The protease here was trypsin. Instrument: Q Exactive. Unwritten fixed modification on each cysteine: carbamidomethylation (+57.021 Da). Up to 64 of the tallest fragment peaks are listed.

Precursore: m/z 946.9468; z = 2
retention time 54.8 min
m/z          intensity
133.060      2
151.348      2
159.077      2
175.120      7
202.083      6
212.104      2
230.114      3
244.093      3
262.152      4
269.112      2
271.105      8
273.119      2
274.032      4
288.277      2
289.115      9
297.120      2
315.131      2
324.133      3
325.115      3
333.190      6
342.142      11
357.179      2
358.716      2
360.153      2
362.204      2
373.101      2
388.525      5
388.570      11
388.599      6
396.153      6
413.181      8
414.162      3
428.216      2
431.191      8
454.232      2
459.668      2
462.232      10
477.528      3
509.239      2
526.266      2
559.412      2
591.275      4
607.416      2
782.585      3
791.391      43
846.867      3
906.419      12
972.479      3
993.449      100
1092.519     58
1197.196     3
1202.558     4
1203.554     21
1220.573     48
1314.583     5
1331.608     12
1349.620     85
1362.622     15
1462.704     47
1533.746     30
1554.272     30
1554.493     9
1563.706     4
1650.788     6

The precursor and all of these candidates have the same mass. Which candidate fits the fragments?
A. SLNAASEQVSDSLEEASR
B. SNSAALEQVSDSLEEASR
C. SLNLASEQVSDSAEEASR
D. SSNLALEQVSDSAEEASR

Answer: B

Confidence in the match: 0.99
Fragment annotation: 159.077 (internal-SA), 175.120 (y1), 202.083 (b2), 212.104 (internal-SAA-H2O), 230.114 (internal-SAA), 262.152 (y2), 271.105 (b3-H2O), 273.119 (internal-NSA), 289.115 (b3), 333.190 (y3), 342.142 (b4-H2O), 357.179 (internal-EQV), 360.153 (b4), 413.181 (b5-H2O), 414.162 (b5-NH3), 431.191 (b5), 462.232 (y4), 526.266 (b6-H2O), 591.275 (y5), 791.391 (y7), 906.419 (y8), 993.449 (y9), 1092.519 (y10), 1202.558 (y11-H2O), 1203.554 (y11-NH3), 1220.573 (y11), 1331.608 (y12-H2O), 1349.620 (y12), 1462.704 (y13), 1533.746 (y14)